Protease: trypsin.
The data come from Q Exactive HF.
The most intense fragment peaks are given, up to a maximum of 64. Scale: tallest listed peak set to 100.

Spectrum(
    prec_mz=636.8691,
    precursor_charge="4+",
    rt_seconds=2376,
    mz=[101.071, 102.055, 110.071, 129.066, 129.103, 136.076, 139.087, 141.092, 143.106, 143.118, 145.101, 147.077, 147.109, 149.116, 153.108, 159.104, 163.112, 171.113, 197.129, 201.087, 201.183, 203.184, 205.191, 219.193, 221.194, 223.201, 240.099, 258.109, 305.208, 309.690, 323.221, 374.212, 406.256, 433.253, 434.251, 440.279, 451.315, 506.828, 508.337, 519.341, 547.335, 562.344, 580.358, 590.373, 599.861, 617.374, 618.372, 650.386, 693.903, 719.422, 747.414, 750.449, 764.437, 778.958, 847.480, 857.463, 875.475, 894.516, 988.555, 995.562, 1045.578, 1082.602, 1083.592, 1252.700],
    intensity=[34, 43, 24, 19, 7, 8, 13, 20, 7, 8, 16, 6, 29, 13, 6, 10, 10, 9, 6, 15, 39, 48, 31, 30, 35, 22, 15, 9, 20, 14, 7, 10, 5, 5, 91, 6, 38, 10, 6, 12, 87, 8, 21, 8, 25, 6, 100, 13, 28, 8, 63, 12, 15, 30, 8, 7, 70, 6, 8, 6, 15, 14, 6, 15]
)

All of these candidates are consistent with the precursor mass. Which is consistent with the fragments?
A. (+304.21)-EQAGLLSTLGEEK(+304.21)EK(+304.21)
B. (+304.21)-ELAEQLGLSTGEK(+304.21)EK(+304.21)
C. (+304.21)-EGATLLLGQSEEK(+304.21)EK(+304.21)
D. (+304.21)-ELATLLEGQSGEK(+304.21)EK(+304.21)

Chosen: B ((+304.21)-ELAEQLGLSTGEK(+304.21)EK(+304.21)).

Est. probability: 99%
Fragment matches: [(101.071, "Q immonium"), (102.055, "E immonium"), (143.118, "int. LG-CO"), (171.113, "int. LG"), (201.087, "int. AE"), (240.099, "int. EQ-H2O"), (258.109, "int. EQ"), (305.208, "tag ion"), (406.256, "a1"), (434.251, "b1"), (451.315, "y1"), (506.828, "y3 2+"), (519.341, "a2"), (547.335, "b2"), (562.344, "y2-H2O"), (580.358, "y2"), (590.373, "a3"), (599.861, "y5 2+"), (618.372, "b3"), (650.386, "y6 2+"), (693.903, "y7 2+"), (719.422, "a4"), (747.414, "b4"), (750.449, "y8 2+"), (778.958, "y9 2+"), (847.480, "a5"), (857.463, "b5-H2O"), (875.475, "b5"), (988.555, "b6"), (1045.578, "b7")]